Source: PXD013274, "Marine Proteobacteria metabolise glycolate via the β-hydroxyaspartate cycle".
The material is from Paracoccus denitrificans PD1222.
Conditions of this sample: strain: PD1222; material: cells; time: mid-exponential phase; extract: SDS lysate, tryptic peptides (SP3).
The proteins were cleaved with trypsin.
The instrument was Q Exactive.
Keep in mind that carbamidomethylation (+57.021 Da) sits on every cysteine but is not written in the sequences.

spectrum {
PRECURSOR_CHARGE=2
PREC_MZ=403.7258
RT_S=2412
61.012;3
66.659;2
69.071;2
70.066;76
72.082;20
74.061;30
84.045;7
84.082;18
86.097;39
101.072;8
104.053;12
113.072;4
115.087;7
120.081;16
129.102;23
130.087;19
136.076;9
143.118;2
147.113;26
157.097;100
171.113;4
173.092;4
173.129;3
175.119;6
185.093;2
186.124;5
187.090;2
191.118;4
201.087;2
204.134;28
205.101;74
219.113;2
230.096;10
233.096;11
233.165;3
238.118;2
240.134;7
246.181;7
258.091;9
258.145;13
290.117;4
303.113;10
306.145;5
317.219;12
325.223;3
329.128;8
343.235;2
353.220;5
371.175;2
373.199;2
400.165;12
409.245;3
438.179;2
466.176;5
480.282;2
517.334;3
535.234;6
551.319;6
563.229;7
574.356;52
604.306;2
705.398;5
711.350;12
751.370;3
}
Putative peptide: TMGLSIGK
Reliability: 99%
Elemental formula: C34H63N9O11S | Calculated mass: 805.4368 Da | Error: +0.3 ppm | Explained intensity: 48% | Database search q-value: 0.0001 | Species: Paracoccus denitrificans | Precursor neutral mass: 805.437 Da
Matched peaks:
147.113  y1
204.134  y2
317.219  y3
517.334  y5
574.356  y6
705.398  y7
233.096  b2
290.117  b3
129.102  y1-H2O
130.087  y1-NH3
186.124  y2-H2O
74.061  a1
205.101  a2
240.134  int GLS-H2O
258.145  int GLS
84.082  immonium K-NH3
86.097  immonium L/I
104.053  immonium M